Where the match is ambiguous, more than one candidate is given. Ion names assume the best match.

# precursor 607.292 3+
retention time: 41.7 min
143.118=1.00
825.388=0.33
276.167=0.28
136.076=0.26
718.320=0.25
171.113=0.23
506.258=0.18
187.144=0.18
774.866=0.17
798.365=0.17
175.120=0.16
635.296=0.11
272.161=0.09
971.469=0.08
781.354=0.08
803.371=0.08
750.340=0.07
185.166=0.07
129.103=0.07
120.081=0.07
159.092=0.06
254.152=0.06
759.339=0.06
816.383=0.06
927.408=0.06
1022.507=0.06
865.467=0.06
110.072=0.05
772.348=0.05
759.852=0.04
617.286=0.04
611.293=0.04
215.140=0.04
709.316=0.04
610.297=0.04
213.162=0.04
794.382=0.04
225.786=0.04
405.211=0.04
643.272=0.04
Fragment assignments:
175.120: y1
276.167: y2
405.211: y3
506.258: y4
635.296: y5
798.365: y6
718.320: y12++
774.866: y13++
825.388: y14++
171.113: b2
272.161: b3
1022.507: b10
617.286: y5-H2O
709.316: y12-H2O++
816.383: y14-H2O++
254.152: b3-H2O
143.118: a2
187.144: int(IT-CO)
215.140: int(IT)
136.076: Y immonium
Candidate: GITINTATVEYETETR + a sodium ion in place of a proton (+21.982 Da) (site open)
Match confidence: 90%
Alternatives: none found
Neutral mass: 1818.854 Da

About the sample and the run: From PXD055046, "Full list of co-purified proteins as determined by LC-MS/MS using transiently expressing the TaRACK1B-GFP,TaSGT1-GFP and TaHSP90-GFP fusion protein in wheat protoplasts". In terms of species, the sample is from Triticum aestivum. Protoplasts harvested 16 h after transfection, lysed, immunoprecipitated on beads, glycine elution; SDS lysis, overnight trypsin digestion, C18 desalting; nanoLC (Easy nLC) Q Exactive LC-MS/MS, data-dependent acquisition. Conditions of this sample: material: protoplasts; genotype: transient expression of TaSGT1-GFP; treatment: bait TaSGT1-GFP; time: 16 h after transfection; extract: immunoprecipitation eluate. Digestion: trypsin. Precursor fragmentation: HCD.